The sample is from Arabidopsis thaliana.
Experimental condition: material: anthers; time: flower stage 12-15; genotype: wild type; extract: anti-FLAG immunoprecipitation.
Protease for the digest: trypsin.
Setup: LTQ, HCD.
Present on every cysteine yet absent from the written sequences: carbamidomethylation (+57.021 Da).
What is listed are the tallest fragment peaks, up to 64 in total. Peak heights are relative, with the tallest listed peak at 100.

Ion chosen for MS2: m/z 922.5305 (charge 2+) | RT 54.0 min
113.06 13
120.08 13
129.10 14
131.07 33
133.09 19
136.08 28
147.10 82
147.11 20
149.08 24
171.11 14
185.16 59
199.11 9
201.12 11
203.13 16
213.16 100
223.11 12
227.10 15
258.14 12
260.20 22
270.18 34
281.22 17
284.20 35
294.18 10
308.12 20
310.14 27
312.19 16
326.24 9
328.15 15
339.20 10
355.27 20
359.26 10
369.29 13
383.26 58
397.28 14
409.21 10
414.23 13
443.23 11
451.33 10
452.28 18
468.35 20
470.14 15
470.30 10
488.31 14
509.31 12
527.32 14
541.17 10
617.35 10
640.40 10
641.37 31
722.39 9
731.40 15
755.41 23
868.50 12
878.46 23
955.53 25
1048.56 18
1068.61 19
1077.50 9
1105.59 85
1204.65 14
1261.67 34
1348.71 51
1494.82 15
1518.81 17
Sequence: VLLGLSGVGGIFNEEVLK
How sure: 99%
Other candidates: nothing close
Calculated monoisotopic mass: 1843.0455 Da
Precursor error: +0.5 ppm
Matched intensity: 50%
Bond coverage: 14 of 17
Precursor neutral mass: 1843.046 Da
Order not fixed by the main ion series: V1-L2, G10-I11, F12-N13
Explained peaks:
113.06 13 n/a
120.08 13 immonium F
129.10 14 y1-H2O
131.07 33 n/a
133.09 19 n/a
136.08 28 n/a
147.10 82 n/a
147.11 20 y1
149.08 24 n/a
171.11 14 internal-LG
185.16 59 a2
199.11 9 n/a
201.12 11 internal-LS
203.13 16 n/a
213.16 100 b2
223.11 12 n/a
227.10 15 n/a
258.14 12 internal-GLS
260.20 22 y2
270.18 34 n/a
281.22 17 n/a
284.20 35 internal-LLG
294.18 10 n/a
308.12 20 n/a
310.14 27 n/a
312.19 16 n/a
326.24 9 b3
328.15 15 n/a
339.20 10 n/a
355.27 20 a4
359.26 10 y3
369.29 13 n/a
383.26 58 b4
397.28 14 internal-LLGL
409.21 10 n/a
414.23 13 n/a
443.23 11 n/a
451.33 10 n/a
452.28 18 n/a
468.35 20 n/a
470.14 15 n/a
470.30 10 y4-H2O
488.31 14 y4
509.31 12 n/a
527.32 14 n/a
541.17 10 n/a
617.35 10 y5
640.40 10 b7
641.37 31 n/a
722.39 9 y14-H2O++
731.40 15 n/a
755.41 23 n/a
868.50 12 n/a
878.46 23 y7
955.53 25 n/a
1048.56 18 y9
1068.61 19 n/a
1077.50 9 n/a
1105.59 85 y10
1204.65 14 y11
1261.67 34 y12
1348.71 51 y13
1494.82 15 n/a
1518.81 17 y15